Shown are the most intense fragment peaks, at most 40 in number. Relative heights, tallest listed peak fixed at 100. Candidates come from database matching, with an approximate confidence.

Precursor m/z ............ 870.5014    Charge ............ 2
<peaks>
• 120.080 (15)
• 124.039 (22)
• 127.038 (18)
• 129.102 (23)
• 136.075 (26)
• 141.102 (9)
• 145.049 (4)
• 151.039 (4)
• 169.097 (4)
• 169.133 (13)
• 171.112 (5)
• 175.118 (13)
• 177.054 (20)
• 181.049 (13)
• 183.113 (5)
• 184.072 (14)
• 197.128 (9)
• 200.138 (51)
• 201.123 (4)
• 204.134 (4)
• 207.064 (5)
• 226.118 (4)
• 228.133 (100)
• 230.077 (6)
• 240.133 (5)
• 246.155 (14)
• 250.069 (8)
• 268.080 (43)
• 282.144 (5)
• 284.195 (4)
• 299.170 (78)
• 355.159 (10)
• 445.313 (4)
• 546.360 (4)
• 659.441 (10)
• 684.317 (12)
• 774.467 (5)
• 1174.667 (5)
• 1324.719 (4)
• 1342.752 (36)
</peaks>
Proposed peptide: NIAVPAGETLDLTGLKK
Assignment confidence: confident
Precursor error: +3.1 ppm; Bonds covered: 8 of 16; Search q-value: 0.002; Species: Aspergillus niger; Termini: one end was not made by the enzyme; Order taken from the database: N1-I2, P5-A6, G7-L10, G14-K17
Peak annotations: y1-H2O+ = 129.102, int PA-CO = 141.102, int PA = 169.097, int VP-CO = 169.133, int AV = 171.112, int VP = 197.128, a2+ = 200.138, int PAG = 226.118, b2+ = 228.133, b3-NH3+ = 282.144, int IAV = 284.195, b3+ = 299.170, int PAGE = 355.159, y4+ = 445.313, y5+ = 546.360, y6+ = 659.441, y7+ = 774.467, y11+ = 1174.667, y13+ = 1342.752

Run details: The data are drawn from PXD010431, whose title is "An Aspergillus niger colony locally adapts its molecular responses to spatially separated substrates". Sample: Aspergillus niger. The study asks whether a single Aspergillus niger colony adapts its molecular responses locally when different parts of it grow on spatially separated carbon substrates (glucose, wheat bran, sugar beet pulp). Colony sections were profiled by transcriptomics, proteomics and metabolomics; this dataset holds a proteomics run. Experimental condition: extract: tryptic peptides. The peptides result from digestion with trypsin. MS/MS acquired on Q Exactive.